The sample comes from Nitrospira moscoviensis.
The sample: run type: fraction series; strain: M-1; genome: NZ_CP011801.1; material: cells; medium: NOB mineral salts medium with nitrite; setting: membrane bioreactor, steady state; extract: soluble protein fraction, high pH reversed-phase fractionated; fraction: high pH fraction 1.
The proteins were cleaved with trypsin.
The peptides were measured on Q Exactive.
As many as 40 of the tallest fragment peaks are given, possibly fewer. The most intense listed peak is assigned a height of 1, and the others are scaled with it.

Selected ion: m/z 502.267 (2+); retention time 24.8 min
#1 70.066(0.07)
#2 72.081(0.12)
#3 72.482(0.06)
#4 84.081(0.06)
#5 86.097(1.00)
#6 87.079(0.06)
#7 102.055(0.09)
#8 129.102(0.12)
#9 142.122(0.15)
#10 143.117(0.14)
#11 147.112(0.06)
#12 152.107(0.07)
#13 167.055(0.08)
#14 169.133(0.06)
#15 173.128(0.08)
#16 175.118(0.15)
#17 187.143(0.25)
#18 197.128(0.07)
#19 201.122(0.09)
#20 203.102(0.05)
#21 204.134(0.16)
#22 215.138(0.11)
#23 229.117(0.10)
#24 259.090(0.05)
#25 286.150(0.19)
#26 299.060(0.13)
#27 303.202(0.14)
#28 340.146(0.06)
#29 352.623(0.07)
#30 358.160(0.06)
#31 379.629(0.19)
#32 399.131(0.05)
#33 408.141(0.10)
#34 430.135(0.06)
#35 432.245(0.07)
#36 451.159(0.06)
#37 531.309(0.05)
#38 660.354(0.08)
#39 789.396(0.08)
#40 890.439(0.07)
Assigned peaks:
72.081,immonium V
84.081,immonium K-NH3
86.097,immonium L/I
102.055,immonium E
129.102,y(1)-H2O
147.112,y(1)
187.143,a(2)
197.128,b(2)-H2O
201.122,int(EV-CO)
204.134,y(2)
215.138,b(2)
229.117,int(EV)
259.090,int(EE)
303.202,y(3)
340.146,int(EEV-H2O)
358.160,int(EEV)
432.245,y(4)
531.309,y(5)
660.354,y(6)
789.396,y(7)
890.439,y(8)
ID: LTEEVEVGK - 99%
Formula: C43H74N10O17 | Calculated mass: 1002.5233 Da | Matched intensity: 61% | Bonds covered: 8 of 8 | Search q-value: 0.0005 | Source protein: Polyribonucleotide nucleotidyltransferase (pnp, A0A0K2GJQ2) | Species: Nitrospira moscoviensis | Order not shown by the fragments: none